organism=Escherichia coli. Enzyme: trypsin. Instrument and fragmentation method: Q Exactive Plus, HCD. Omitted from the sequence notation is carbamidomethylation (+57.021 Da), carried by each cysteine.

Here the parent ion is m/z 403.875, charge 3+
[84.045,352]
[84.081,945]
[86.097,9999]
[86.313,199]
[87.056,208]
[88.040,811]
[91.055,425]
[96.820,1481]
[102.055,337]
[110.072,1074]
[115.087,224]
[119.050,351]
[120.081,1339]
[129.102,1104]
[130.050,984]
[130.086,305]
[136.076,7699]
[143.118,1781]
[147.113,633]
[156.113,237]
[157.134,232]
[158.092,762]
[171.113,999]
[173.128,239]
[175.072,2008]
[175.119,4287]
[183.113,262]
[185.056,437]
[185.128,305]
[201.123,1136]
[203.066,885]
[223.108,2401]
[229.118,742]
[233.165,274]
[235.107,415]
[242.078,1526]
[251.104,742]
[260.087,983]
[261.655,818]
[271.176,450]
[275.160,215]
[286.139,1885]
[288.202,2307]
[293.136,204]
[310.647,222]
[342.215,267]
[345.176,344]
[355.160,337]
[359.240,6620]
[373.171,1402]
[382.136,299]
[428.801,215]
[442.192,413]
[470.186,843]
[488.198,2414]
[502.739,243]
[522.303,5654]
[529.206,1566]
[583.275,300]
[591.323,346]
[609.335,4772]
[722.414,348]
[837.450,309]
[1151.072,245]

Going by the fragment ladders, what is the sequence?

The neutral mass of the precursor (m/z 403.875, 3+) is 1208.603 Da.

y ladder (C-terminus first), start = water + proton (19.018):
y1 175.119: +156.101 = R
y2 288.202: +113.083 = L/I
y3 359.240: +71.038 = A
y4 522.303: +163.063 = Y
y5 609.335: +87.032 = S
y6 722.414: +113.079 = L/I
y7 837.450: +115.036 = D
Intact peptide (MH+) less the final y ion: 372.16 = tentatively W + W

b ladder from the N-terminus, baseline proton = 1.007:
b2 203.066: +202.059 = maybe A + M, or D + S; order not shown
b3 260.087: +57.021 = G
b4 373.171: +113.084 = L/I
b5 488.198: +115.027 = D

From these steps alone: (202.059 Da)GLDLSYALR. Leu and Ile weigh the same, so both are written L.

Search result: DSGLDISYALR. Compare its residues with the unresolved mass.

DS weighs 202.059, for the gap of 202.059.
The whole peptide comes to 1208.604 Da, against 1208.603 measured.

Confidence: confident, 99%
Labelled peaks:
* 86.097 = imm L/I
* 136.076 = imm Y
* 359.240 = y3
* 522.303 = y4
* 609.335 = y5
* 175.119 = y1
* 488.198 = b5
* 223.108 = int. SY-CO
* 288.202 = y2
* 175.072 = a2
* 286.139 = int. GLD
* 143.118 = int. GL-CO
* 242.078 = b3-H2O
* 373.171 = b4
* 201.123 = int. IS
* 171.113 = int. GL
* 260.087 = b3
* 203.066 = b2
* 470.186 = b5-H2O
* 261.655 = y4²⁺
* 88.040 = a1
* 158.092 = y1-NH3
* 229.118 = int. LD
* 251.104 = int. SY
* 271.176 = y2-NH3
* 185.056 = b2-H2O
* 235.107 = int. YA
* 722.414 = y6
* 591.323 = y5-H2O
* 345.176 = a4
* 355.160 = b4-H2O
* 837.450 = y7
* 185.128 = int. AL
* 583.275 = b6-H2O
* 342.215 = y3-NH3
* 183.113 = int. IS-H2O
* 173.128 = int. IS-CO
* 157.134 = int. AL-CO